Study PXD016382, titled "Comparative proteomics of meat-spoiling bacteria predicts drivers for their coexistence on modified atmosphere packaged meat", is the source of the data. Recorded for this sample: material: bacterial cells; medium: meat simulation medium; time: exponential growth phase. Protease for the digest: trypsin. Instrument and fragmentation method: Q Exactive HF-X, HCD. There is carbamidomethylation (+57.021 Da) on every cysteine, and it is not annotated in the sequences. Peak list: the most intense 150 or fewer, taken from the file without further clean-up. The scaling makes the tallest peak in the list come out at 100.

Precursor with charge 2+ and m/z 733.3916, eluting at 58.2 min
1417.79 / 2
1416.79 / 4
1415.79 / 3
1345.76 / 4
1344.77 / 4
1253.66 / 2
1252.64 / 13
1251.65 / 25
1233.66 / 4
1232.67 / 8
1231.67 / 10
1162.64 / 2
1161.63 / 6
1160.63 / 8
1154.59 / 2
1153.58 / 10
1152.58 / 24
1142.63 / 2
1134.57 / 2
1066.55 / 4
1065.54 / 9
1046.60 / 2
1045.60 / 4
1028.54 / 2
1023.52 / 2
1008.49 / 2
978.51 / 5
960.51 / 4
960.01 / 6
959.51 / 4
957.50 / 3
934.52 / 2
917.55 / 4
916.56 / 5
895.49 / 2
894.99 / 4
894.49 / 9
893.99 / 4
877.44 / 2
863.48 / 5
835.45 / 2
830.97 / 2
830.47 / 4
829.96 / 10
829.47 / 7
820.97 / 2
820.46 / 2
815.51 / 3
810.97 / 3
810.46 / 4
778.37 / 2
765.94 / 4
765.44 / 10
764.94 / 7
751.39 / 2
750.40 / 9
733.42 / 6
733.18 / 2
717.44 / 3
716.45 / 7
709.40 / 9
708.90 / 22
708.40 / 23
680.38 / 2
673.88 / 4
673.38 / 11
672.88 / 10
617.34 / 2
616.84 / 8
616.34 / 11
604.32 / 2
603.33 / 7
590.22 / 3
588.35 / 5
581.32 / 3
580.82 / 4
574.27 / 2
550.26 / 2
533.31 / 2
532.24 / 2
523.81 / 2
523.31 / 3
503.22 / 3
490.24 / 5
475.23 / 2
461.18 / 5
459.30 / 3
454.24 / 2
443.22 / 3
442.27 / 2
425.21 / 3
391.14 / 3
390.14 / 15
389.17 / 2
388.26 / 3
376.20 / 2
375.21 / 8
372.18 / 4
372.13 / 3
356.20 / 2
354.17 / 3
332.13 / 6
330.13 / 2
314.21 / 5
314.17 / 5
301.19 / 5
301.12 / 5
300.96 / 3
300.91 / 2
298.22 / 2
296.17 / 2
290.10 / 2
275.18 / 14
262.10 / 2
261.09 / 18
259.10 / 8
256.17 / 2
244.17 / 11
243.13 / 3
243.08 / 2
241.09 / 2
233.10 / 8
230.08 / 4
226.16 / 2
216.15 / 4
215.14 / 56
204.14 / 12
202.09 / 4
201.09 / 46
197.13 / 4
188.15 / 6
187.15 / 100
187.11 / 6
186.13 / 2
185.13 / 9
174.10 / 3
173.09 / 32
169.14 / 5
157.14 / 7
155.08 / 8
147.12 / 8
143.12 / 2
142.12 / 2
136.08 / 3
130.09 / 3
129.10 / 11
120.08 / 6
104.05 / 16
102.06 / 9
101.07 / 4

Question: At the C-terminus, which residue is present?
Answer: Lysine, written K.

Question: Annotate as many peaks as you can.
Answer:
* 147.12 = y1 +K
* 244.17 = y2 +P
* 375.21 = y3 +M
* 490.24 = y4 +D
* 603.33 = y5 +L
* 750.40 = y6 +F
* 863.48 = y7 +L
* 978.51 = y8 +D
* 1065.54 = y9 +S
* 1152.58 = y10 +S
* 1251.65 = y11 +V
* 215.14 = b2 +TI
* 314.21 = b3 +V
* 129.10 = y1-H2O
* 130.09 = y1-NH3
* 226.16 = y2-H2O
* 1134.57 = y10-H2O
* 197.13 = b2-H2O
* 187.15 = a2
* 290.10 = int(SSD)
* 389.17 = int(VSSD)
* 104.05 = Imm-M
* 120.08 = Imm-F
* 188.15 = a2 13C
* 216.15 = b2 13C
* 1066.55 = y9 13C
* 1153.58 = y10 13C
* 1154.59 = y10 13C2
* 1252.64 = y11 13C
* 1253.66 = y11 13C2

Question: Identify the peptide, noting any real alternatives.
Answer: TIVSSDLFLDMPK
Estimated probability: 99%
Runners-up: none in contention

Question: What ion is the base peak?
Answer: m/z 187.15 corresponds to a2, i.e. the first 2 residues (TI), charge 1+, minus CO.

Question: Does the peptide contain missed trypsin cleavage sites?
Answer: It has none.

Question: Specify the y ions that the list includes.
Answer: y1, y2, y3, y4, y5, y6, y7, y8, y9, y10 and y11.

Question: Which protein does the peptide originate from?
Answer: DnaD domain protein (MX635_13730, A0AAW8RH08, Carnobacterium divergens), residues 10 to 22 (other genes whose proteins hold it: 2).